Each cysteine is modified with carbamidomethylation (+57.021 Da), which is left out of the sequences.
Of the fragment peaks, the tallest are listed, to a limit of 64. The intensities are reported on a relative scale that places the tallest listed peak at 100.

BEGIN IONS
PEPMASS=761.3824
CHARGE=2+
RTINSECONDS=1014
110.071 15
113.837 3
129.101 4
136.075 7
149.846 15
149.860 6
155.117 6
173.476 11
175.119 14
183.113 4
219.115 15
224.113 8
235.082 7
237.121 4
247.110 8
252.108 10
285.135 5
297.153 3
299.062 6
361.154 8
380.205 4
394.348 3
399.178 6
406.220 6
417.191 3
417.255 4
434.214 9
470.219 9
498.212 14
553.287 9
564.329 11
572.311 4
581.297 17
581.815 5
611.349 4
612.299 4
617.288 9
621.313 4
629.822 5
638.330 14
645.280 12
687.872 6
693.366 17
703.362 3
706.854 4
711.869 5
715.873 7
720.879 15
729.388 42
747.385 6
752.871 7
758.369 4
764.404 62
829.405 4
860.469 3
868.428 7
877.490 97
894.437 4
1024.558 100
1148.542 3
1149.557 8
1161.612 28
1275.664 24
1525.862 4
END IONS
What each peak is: Imm-H 110.071, y1 175.119, b2-CH4SO 183.113, a2 219.115, internal NH-CO 224.113, b2 247.110, internal NH 252.108, internal HF 285.135, b3-CH4SO 297.153, b3 361.154, internal NHF 399.178, y2 417.255, b4-CH4SO 434.214, a4 470.219, b4 498.212, y3 564.329, y8-H2O++ 572.311, a5 617.288, y9-NH3++ 629.822, y9++ 638.330, b5 645.280, y10++ 687.872, y4 693.366, precursor-CH4SO++ 729.388, y5-NH3 747.385, precursor-NH3++ 752.871, b6 758.369, y5 764.404, b7 829.405, y6-NH3 860.469, y6 877.490, y7 1024.558, y8 1161.612, y9 1275.664
Match: M(ox)VNHFIAEFK(gg)R
Confidence: 0.99
Modified residues: oxidation on M1 and a diglycine remnant of ubiquitin on K10
Calculated monoisotopic mass: 1520.7558 Da
Bond coverage: 10 of 10
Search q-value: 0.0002
Species: Mus musculus
Measured neutral mass: 1520.750 Da
Order not fixed by the main ion series: none

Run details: The sample derives from Mus musculus. The sample: material: liver tissue; health: tumour-adjacent tissue. The peptides come from proteins digested with trypsin. The spectra come from Orbitrap Fusion, and fragmentation was by HCD.